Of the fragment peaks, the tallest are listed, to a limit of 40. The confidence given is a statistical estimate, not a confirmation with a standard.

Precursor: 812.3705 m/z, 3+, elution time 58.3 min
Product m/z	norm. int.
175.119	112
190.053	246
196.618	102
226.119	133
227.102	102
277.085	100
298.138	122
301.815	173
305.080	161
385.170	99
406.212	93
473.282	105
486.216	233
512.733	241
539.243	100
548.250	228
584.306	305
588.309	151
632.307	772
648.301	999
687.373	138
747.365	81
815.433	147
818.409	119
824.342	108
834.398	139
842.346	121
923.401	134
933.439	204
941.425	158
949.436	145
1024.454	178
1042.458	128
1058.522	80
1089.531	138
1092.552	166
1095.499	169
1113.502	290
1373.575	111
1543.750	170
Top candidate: SPEATPDGSVTAMELDSVPEM(ox)QK
Conf.: high, 95%
Elemental formula: C100H163N25O41S2
Theoretical neutral mass: 2434.0880 Da
Precursor mass error: +0.7 ppm
Explained intensity: 46%
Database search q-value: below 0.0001
Species: Sordaria macrospora
Observed mass: 2434.090 Da
Fragment assignments:
648.301	y5
1113.502	b12
486.216	b5
1024.454	b11-H2O
1095.499	b12-H2O
941.425	b10
949.436	y8
834.398	y7
923.401	b10-H2O
1042.458	b11
298.138	internal PEA
842.346	b9
1373.575	b14
824.342	b9-H2O
227.102	internal PE
277.085	internal EM(ox)
385.170	b4
747.365	y6

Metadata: Sample from Sordaria macrospora. Sample conditions: strain: R19027 (wild type); genotype: wild type; genome: PRJNA391581; material: mycelium; time: 7 days; medium: BMM liquid medium; method: trypsin digestion, pH 8. Proteolytic enzyme: trypsin.